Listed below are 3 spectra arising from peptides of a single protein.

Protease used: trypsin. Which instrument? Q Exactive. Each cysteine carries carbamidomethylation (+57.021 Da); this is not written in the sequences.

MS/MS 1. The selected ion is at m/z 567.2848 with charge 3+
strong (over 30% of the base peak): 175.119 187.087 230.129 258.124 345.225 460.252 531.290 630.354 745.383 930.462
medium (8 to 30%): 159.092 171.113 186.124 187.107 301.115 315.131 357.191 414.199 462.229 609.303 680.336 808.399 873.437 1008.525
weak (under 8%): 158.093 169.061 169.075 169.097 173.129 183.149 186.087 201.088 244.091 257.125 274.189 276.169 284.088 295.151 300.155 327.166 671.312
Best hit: AWVAENVGQDVADAVR, very high
Interpreted peaks:
m/z 158.093: y1-NH3
m/z 159.092: imm W
m/z 171.113: internal-VA
m/z 175.119: y1
m/z 186.087: internal-GQ
m/z 201.088: internal-AE
m/z 230.129: a2
m/z 244.091: internal-EN
m/z 258.124: b2
m/z 274.189: y2
m/z 300.155: internal-VAE
m/z 301.115: internal-GQD
m/z 315.131: internal-AEN
m/z 345.225: y3
m/z 357.191: b3
m/z 414.199: internal-VAEN
m/z 460.252: y4
m/z 531.290: y5
m/z 630.354: y6
m/z 671.312: b6
m/z 745.383: y7
m/z 873.437: y8
m/z 930.462: y9

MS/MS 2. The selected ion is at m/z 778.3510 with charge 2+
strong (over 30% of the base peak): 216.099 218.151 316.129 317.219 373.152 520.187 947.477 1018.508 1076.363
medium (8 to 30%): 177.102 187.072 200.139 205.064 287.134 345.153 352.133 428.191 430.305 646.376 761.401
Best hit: EGFGM[Oxidation]AGEDSELVAK, very high
Interpreted peaks:
m/z 187.072: b2
m/z 200.139: y2-H2O
m/z 205.064: internal-GM[Oxidation]
m/z 218.151: y2
m/z 316.129: b3-H2O
m/z 317.219: y3
m/z 352.133: internal-FGM[Oxidation]
m/z 373.152: b4-H2O
m/z 430.305: y4
m/z 520.187: b5-H2O
m/z 646.376: y6
m/z 761.401: y7
m/z 947.477: y9
m/z 1018.508: y10

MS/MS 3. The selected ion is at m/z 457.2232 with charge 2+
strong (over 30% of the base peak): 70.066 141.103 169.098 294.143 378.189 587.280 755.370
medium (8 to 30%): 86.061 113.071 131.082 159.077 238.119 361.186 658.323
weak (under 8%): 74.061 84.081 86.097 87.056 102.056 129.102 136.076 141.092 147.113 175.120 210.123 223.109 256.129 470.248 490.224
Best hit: GTPAPEGER, very high
Interpreted peaks:
m/z 70.066: imm P
m/z 74.061: imm T
m/z 102.056: imm E
m/z 131.082: a2
m/z 141.103: internal-PA-CO
m/z 159.077: b2
m/z 169.098: internal-PA
m/z 175.120: y1
m/z 238.119: b3-H2O
m/z 256.129: b3
m/z 294.143: y5^2
m/z 361.186: y3
m/z 378.189: y7^2
m/z 490.224: y4
m/z 587.280: y5
m/z 658.323: y6
m/z 755.370: y7

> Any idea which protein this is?
Triosephosphate isomerase (TPI2, B5YLS7, Thalassiosira pseudonana).

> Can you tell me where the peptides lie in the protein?
GTPAPEGER (16-24), EGFGMAGEDSELVAK (121-135), AWVAENVGQDVADAVR (216-231).

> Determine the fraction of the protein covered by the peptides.
40/276 residues (14%).